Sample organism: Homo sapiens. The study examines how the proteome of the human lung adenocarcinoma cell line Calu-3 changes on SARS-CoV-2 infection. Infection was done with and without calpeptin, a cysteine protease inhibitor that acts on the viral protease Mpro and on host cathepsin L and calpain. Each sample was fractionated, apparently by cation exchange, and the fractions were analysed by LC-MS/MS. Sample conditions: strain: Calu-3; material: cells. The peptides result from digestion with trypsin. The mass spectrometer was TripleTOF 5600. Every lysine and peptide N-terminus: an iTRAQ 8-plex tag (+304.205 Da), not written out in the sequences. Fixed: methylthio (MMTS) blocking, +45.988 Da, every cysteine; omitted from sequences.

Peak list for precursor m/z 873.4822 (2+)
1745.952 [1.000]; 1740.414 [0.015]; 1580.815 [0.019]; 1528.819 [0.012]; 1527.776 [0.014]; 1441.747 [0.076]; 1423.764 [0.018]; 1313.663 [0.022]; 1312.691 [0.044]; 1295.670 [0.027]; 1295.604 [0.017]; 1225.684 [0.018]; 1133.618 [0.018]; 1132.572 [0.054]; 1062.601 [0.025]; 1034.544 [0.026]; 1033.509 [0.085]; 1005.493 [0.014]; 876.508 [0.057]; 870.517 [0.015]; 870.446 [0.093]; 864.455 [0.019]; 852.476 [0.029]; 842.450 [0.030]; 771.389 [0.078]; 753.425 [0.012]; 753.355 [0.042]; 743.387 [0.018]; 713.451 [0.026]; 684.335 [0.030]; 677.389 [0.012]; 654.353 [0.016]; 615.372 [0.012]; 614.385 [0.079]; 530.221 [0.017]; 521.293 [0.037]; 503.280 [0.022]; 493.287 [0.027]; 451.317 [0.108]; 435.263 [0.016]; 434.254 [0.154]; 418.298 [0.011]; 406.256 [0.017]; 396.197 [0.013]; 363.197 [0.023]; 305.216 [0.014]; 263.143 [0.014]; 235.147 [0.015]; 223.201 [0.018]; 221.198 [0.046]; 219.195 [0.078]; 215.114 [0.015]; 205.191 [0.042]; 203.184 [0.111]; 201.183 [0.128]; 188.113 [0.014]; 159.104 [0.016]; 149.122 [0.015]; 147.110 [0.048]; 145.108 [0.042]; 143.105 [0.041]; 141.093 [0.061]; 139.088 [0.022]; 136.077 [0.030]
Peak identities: p at 1745.952 | b(1) at 434.254 | y(1) at 451.317 | b(5) at 870.446 | b(6) at 1033.509 | y(2) at 614.385 | b(4) at 771.389 | y(4) at 876.508 | b(7) at 1132.572 | y(8) at 1312.691 | b(2) at 521.293 | imm Y at 136.077 | a(5) at 842.450 | a(2) at 493.287 | b(8) at 1295.670 | y(3) at 713.451 | y(6) at 1062.601 | b(2)-H2O at 503.280 | a(4) at 743.387 | y(7) at 1225.684 | a(1) at 406.256
Proposed sequence: ESYSVYVYK, probability 0.99
Modifications: only the fixed ones | Molecular formula: C68[13C]14H124N16[15N]2O23 | Cleavages seen: 8 of 8 | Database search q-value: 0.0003 | Neutral mass: 1744.950 Da | Order taken from the database: none